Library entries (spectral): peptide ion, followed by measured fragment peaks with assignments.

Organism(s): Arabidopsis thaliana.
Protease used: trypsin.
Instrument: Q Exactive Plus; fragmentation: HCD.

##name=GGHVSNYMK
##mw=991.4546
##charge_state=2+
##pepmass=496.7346
|mass|I|annotation|
|-----|-----|-----|
|101.071|6||
|102.055|41||
|104.053|22|imm M|
|110.071|65|imm H|
|127.050|15||
|129.102|100|y1-H2O|
|130.050|54||
|130.086|33|y1-NH3|
|136.076|38|imm Y|
|141.066|7||
|143.082|6||
|143.118|48||
|147.112|40|y1|
|148.060|86||
|155.045|7||
|155.081|10||
|169.061|16||
|171.112|14||
|172.071|17||
|173.092|9||
|175.119|8||
|187.071|15||
|187.144|6||
|201.087|10||
|202.082|8||
|209.140|20||
|212.102|6||
|215.139|7||
|219.097|15||
|226.118|7||
|230.114|7||
|230.149|20||
|234.098|11|b3-H2O|
|237.135|16||
|244.129|8||
|245.076|8||
|252.109|41|b3|
|254.149|23||
|255.109|11||
|278.152|13|y2|
|282.144|7||
|316.112|8||
|345.176|8||
|347.228|11||
|351.173|13|b4|
|362.202|8||
|365.144|11|int SNY|
|373.171|7||
|383.193|16||
|444.208|9||
|474.217|9||
|534.240|7|b6-H2O|
|545.255|9||
|552.249|9|b6|
|591.262|14||
|608.298|11||
|626.318|17||
|642.294|12|y5|
|648.351|17||
|692.312|14||
|715.312|8|b7|
|719.387|8||
|741.352|7|y6|
|755.352|18||
P(correct): 98%

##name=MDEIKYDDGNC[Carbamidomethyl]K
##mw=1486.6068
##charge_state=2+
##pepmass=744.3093
|mass|I|annotation|
|-----|-----|-----|
|102.056|15|imm E|
|104.053|22|imm M|
|110.071|9||
|116.017|7||
|120.081|10||
|123.914|7||
|129.102|92|y1-H2O|
|130.050|8||
|130.087|13|y1-NH3|
|133.043|34|imm C(cam)|
|136.076|24|imm Y|
|147.113|10|y1|
|169.133|7||
|173.093|6||
|174.058|6||
|175.119|30||
|197.129|12||
|201.069|13||
|205.096|7||
|215.139|14||
|219.080|19|a2|
|233.093|9||
|245.077|24|int DE|
|247.075|100|b2|
|251.085|10||
|279.079|19||
|293.113|7||
|296.106|85||
|297.113|14||
|306.088|6||
|307.144|31|y2|
|311.171|12||
|318.417|6||
|324.102|15||
|348.118|9|a3|
|358.160|6|int DEI|
|376.117|89|b3|
|393.224|10||
|394.640|7||
|404.155|6|y3-NH3|
|421.188|8|y3|
|453.143|10||
|478.207|38|y4|
|500.211|10|y8++|
|517.717|6||
|522.221|9|int KYDD|
|587.302|10||
|593.233|21|y5|
|688.351|17||
|708.257|23|y6|
|871.320|43|y7|
|874.409|26||
|999.413|27|y8|
|1034.434|24||
|1145.460|10||
|1146.427|7||
|1163.481|23|b10-H2O|
|1532.074|7||
P(correct): 99%

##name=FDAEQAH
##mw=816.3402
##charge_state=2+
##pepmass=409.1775
|mass|I|annotation|
|-----|-----|-----|
|101.071|5|imm Q|
|102.055|4|imm E|
|103.055|5||
|110.072|20|imm H|
|112.087|1||
|113.071|2||
|117.066|1||
|120.081|100|imm F|
|129.066|4||
|129.102|30||
|130.086|10||
|136.076|3||
|141.066|2||
|143.081|2||
|143.118|1||
|145.061|2||
|147.113|10||
|155.081|2||
|155.118|2||
|156.077|34|y1|
|157.097|1||
|158.092|1||
|159.076|3|int DA-CO|
|173.092|2|int AE-CO|
|173.128|1||
|175.119|8||
|187.071|5|int DA|
|191.118|4||
|193.047|2||
|197.129|5||
|200.103|2|int QA|
|201.087|3|int AE|
|201.123|3||
|209.104|4|y2-H2O|
|211.144|2||
|215.139|6||
|217.097|12||
|218.150|6||
|226.119|2||
|227.114|14|y2|
|229.119|2||
|235.107|11|a2|
|239.163|1||
|240.098|3|int EQ-H2O|
|244.129|2||
|258.108|2|int EQ|
|263.103|8|b2|
|316.115|3|int DAE|
|329.147|4|int AEQ|
|331.235|3||
|337.161|3|y3-H2O|
|338.144|6|y3-NH3|
|355.171|2|y3|
|357.213|2||
|399.739|2||
|428.290|1||
|446.263|4||
|450.235|2||
|466.204|2|y4-H2O|
|468.246|6||
|555.250|4|y5|
|574.360|3||
|581.327|2||
|670.274|3|y6|
P(correct): 95%

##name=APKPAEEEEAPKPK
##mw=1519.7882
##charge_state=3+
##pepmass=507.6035
|mass|I|annotation|
|-----|-----|-----|
|102.055|41|imm E|
|110.071|6||
|129.066|3||
|129.102|82|y1-H2O|
|130.050|5||
|130.086|6|y1-NH3|
|136.075|4||
|141.066|6||
|141.102|30|a2|
|147.113|9|y1|
|155.081|3||
|159.076|5||
|169.097|28|b2|
|173.092|5||
|175.119|11||
|183.149|27||
|187.071|4||
|201.088|4||
|211.144|6||
|226.118|3||
|226.155|100|y2-H2O|
|235.160|8|y4++|
|241.081|10||
|244.165|65|y2|
|259.093|8||
|279.181|6|b3-H2O|
|284.124|5||
|297.192|15|b3|
|298.139|13|int PAE|
|308.184|5||
|308.683|8||
|326.664|4||
|370.124|4||
|372.260|6|y3|
|408.224|4||
|420.993|7||
|426.236|5|int KPAE|
|427.181|9|int PAEE|
|458.746|7||
|465.282|3|b5|
|469.313|29|y4|
|499.277|10||
|517.273|7||
|540.350|15|y5|
|555.274|4|y10-H2O++|
|556.222|5|int PAEEE|
|594.323|10|b6|
|595.318|3||
|603.802|4|y11-H2O++|
|612.806|6|y11++|
|615.356|26||
|616.358|41||
|651.386|4|y6-H2O|
|652.328|4|int PKPAEE|
|669.393|11|y6|
|723.365|10|b7|
|756.296|3||
|798.433|5|y7|
|826.493|9||
|852.409|8|b8|
|981.446|4|b9|
|1056.510|3|y9|
|1127.544|3||
|1224.609|5|y11|
P(correct): 99%